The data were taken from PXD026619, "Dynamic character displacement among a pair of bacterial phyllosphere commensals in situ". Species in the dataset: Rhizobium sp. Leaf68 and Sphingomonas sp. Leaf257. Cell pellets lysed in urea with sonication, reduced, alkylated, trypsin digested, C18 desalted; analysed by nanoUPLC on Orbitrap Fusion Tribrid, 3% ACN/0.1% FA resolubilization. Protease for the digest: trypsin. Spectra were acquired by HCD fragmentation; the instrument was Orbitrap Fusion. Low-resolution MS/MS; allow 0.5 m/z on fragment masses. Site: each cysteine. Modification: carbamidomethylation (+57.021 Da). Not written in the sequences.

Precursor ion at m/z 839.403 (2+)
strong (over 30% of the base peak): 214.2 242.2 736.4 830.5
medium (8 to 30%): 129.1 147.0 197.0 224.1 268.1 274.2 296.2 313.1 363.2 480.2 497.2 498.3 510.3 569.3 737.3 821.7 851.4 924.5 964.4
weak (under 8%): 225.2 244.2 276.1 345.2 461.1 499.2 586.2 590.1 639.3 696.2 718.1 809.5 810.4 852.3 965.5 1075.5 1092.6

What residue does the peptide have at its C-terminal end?
Lysine, written K.

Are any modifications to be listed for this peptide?
No modification to report.

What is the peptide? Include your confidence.
1. QLASDAQLDPEFSEK 0.99

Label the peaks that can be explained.
y1 +K	147.0
y2 +E	276.1
y3 +S	363.2
y4 +F	510.3
y5 +E	639.3
y6 +P	736.4
y7 +D	851.4
y8 +L	964.4
y9 +Q	1092.6
b2 +QL	242.2
b3 +A	313.1
b6 +SDA	586.2
y1-H2O	129.1
y3-H2O	345.2
y9-NH3	1075.5
b2-H2O	224.1
b3-NH3	296.2
b5-H2O	497.2
b6-NH3	569.3
b7-H2O	696.2
b8-H2O	809.5
b8-NH3	810.4
b9-H2O	924.5
a2	214.2
parent-H2O++	830.5
y6 isotope	737.3
y7 isotope	852.3
y8 isotope	965.5